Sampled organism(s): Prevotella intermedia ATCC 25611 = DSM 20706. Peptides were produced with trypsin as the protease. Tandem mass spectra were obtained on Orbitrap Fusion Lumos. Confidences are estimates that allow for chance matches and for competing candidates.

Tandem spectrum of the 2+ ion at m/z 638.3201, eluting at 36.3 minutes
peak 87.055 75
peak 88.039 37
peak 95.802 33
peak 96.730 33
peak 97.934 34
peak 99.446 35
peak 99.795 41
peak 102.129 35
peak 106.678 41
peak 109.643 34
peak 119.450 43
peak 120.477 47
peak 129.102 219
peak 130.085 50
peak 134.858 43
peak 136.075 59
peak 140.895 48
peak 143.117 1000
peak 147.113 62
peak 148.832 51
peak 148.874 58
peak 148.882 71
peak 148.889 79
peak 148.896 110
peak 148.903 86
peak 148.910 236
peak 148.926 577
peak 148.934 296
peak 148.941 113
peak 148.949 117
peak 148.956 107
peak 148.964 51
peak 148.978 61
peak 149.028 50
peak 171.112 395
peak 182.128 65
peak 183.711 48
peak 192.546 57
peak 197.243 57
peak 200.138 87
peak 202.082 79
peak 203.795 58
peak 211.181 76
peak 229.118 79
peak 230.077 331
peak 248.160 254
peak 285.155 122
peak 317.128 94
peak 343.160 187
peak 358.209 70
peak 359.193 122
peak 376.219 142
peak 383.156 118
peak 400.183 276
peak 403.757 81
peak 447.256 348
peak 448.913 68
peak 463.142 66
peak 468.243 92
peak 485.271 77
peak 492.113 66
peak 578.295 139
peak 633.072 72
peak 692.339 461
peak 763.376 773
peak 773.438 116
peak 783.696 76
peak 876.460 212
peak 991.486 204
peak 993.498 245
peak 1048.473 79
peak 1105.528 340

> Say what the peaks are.
147.11,y1 +K
248.16,y2 +T
376.22,y3 +Q
447.26,y4 +A
578.30,y5 +M
692.34,y6 +N
763.38,y7 +A
876.46,y8 +L
991.49,y9 +D
1105.53,y10 +N
171.11,b2 +GI
285.16,b3 +N
400.18,b4 +D
129.10,y1-18
130.09,y1-17
358.21,y3-18
359.19,y3-17
383.16,b4-17
143.12,a2
202.08,int(ND-28)
229.12,int(DL)
230.08,int(ND)
317.13,int(ANM)
343.16,int(IND)
87.06,immonium N
88.04,immonium D

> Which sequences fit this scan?
GINDLANMAQTK - very high, 99%

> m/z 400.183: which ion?
m/z 400.183 is assigned as b4, that is, the first 4 residues (GIND), charge 1+.